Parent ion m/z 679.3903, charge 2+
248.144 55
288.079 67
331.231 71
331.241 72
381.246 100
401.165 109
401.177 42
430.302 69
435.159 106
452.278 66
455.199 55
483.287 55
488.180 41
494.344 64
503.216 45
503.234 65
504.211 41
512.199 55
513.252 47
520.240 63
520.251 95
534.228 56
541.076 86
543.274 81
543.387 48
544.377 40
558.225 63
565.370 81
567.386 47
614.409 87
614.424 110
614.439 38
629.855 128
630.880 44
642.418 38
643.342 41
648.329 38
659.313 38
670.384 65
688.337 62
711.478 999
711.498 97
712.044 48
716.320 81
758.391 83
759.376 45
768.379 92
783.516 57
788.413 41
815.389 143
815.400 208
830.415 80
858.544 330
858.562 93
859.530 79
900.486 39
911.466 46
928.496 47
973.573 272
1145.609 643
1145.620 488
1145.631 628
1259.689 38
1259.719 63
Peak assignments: 331.231: y3, 430.302: y4, 543.387: y5, 614.424: y6, 711.478: y7, 858.544: y8, 973.573: y9, 1145.620: y11, 629.855: y12^2+, 815.389: b8, 670.384: parent-H2O^2+, 401.165: LGDD internal, 565.370: PALVLA internal
Possible sequences:
* VLGDDFPALVLAK - high, 99%
Mods: none
Molecular formula: C64H104N14O18
Monoisotopic mass: 1356.7653 Da
Precursor error: +0.5 ppm
Share of listed intensity explained: 40%
Protein match: Pyridoxal-phosphate dependent enzyme (D1631_07835, A0A3M7TI18)
Location: 22-34
Species: Chryseobacterium nematophagum
Precursor neutral mass: 1356.766 Da

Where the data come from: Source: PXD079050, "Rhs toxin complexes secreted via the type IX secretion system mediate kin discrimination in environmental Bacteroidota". The sample is from Chryseobacterium nematophagum. The sample: material: culture supernatant (secreted proteins); genotype: wild type; time: overnight culture; extract: TCA precipitation. The proteins underwent trypsin digestion. MS instrument: timsTOF HT.